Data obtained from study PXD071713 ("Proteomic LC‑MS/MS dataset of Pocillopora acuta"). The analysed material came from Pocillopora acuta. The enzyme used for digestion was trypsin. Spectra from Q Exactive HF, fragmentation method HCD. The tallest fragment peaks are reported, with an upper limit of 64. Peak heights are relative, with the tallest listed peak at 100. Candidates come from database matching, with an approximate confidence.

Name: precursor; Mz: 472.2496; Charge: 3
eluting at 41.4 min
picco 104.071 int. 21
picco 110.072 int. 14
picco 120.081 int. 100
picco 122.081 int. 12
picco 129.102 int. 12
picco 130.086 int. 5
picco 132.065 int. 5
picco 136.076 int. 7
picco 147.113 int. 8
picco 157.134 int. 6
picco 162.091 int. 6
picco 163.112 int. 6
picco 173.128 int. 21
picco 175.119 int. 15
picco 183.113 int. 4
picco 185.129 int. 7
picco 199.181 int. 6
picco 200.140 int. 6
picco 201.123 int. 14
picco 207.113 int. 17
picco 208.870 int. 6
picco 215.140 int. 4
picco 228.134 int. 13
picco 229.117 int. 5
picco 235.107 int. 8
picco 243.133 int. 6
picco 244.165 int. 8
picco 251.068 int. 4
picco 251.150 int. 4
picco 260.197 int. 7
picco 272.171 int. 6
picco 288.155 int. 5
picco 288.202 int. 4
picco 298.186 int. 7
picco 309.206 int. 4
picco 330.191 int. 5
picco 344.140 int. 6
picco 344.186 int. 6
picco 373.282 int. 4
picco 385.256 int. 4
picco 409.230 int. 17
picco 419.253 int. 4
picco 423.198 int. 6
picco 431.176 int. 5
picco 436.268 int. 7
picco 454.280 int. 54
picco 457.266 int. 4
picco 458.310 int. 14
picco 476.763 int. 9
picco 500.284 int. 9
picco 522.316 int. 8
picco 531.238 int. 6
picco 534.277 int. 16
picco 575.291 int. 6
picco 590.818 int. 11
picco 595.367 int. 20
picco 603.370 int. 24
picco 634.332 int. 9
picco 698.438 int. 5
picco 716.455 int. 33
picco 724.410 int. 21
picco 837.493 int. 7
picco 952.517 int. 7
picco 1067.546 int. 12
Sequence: FSLDDIEHGILR - very high
Error: +1.2 ppm; Cleavages seen: 10 of 11; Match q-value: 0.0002; Source protein: DUF547 domain-containing protein (pdam_00003177, A0A3M6UAW3); Neutral mass: 1413.727 Da; Stretches of unproven order: G9-I10
Fragment assignments:
110.072: imm. H
120.081: imm. F
173.128: internal SL-CO
175.119: y1
183.113: internal SL-H2O
201.123: internal SL
207.113: a2
215.140: internal IE-CO
229.117: internal LD
235.107: b2
243.133: internal IE
288.202: y2
298.186: y5^2
419.253: y7^2
431.176: internal SLDD
458.310: y4
476.763: y8^2
534.277: y9^2
590.818: y10^2
595.367: y5
634.332: y11^2
724.410: y6
837.493: y7
952.517: y8
1067.546: y9